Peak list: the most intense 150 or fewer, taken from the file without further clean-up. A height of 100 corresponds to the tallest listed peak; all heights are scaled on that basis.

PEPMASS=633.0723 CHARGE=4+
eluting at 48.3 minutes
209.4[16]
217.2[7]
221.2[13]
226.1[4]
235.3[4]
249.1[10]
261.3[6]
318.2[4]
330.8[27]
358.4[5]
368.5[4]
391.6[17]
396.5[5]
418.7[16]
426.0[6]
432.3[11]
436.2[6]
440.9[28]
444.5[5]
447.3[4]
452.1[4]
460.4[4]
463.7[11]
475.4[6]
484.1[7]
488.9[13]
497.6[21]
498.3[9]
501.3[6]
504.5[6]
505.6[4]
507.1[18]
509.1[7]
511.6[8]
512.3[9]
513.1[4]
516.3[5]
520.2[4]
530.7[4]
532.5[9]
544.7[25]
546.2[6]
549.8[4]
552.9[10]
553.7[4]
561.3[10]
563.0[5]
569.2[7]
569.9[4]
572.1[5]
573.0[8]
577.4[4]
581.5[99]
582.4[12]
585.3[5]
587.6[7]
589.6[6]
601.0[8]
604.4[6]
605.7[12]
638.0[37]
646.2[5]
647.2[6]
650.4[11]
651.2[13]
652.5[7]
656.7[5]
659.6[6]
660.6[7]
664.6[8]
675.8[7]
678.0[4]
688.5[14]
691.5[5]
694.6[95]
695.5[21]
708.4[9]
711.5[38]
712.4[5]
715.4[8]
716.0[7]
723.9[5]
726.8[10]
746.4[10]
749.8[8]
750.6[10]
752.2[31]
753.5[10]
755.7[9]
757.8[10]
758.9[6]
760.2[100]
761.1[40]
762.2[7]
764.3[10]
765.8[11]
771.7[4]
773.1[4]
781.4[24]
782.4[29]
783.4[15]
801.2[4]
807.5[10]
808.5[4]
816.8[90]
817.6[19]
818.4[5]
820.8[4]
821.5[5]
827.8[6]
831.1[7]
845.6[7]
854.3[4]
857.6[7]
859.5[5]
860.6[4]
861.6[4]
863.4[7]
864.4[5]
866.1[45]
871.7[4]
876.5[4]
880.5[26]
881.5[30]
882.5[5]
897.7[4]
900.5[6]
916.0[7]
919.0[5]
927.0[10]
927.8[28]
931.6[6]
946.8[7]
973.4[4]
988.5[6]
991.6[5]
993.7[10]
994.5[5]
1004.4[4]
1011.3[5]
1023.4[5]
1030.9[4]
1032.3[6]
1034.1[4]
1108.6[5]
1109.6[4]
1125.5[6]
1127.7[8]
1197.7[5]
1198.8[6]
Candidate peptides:
1. QHSNSNMVIMLIGNKSDLESRR, 99%
Formula: C103H177N35O35S2
Monoisotopic mass: 2528.2588 Da
Mass error: +0.5 ppm
Explained intensity: 35%
From protein: RAB2A, member RAS oncogene family (RAB2A, A0A0B8RSC2)
Stretches of unproven order: Q1-H2, S3-N4, S5-M7, N14-D17, L18-R22
Identified fragments: 760.2 y13++, 581.5 y10++, 694.6 y12++, 816.8 y14++, 866.1 y15++, 638.0 y11++, 330.8 y5++, 880.5 b8-H2O, 781.4 b7-H2O, 507.1 y13+++, 688.5 y18+++, 651.2 b6-NH3, 249.1 b2-NH3, 552.9 y9++, 755.7 y20+++

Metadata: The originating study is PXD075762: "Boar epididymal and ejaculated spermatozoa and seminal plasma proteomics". The sample comes from Sus scrofa domesticus. SDS protein extraction, SDS-PAGE (4-20%) cut into 20 bands, in-gel digestion, C18 zip-tip cleanup; nanoLC (PepMap C18 50 cm, 90 min gradient) on LTQ Orbitrap Velos, positive DDA top-20 CID. Recorded for this sample: strain: Pietrain; material: epididymal spermatozoa; health: mature fertile; fraction: gel band 14; extract: SDS extraction, SDS-PAGE in-gel tryptic digest. The enzyme used for digestion was trypsin. Measured on LTQ Orbitrap Velos (CID). Fragment tolerance: 0.5 m/z.